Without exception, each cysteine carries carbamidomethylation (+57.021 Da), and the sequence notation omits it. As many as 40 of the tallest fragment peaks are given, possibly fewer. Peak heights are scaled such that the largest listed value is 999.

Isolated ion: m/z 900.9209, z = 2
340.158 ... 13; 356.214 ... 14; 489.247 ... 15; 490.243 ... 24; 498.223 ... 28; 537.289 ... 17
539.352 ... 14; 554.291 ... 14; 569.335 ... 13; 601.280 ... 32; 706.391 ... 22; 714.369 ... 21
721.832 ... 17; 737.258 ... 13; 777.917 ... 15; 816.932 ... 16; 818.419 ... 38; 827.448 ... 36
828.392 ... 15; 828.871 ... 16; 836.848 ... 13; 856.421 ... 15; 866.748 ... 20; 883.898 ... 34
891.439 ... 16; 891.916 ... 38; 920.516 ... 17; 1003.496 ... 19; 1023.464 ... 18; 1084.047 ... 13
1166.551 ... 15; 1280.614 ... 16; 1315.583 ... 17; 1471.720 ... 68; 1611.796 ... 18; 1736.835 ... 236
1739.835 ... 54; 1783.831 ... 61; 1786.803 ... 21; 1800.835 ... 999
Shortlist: {"KLEDDILVM[+15.9949]DDQNSK with a sodium ion in place of a proton (+21.982 Da) (unlocalised)": "about even"}
Precursor neutral mass: 1799.827 Da
Fragment matches: b9++ = 537.289 | b5 = 601.280 | b6 = 714.369 | b7 = 827.448 | prec-H2O++ = 891.916 | y11 = 1315.583 | prec = 1800.835

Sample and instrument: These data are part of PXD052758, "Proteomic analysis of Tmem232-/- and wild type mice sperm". The material is from Mus musculus. Sample details: material: sperm from caudal epididymis; time: 8 weeks old; multiplexed genotypes: Tmem232 knockout and wild type. Protein digestion was performed with trypsin. Which instrument? timsTOF Pro. Processing: isotope clusters collapsed and converted to charge 1; other peaks left as measured.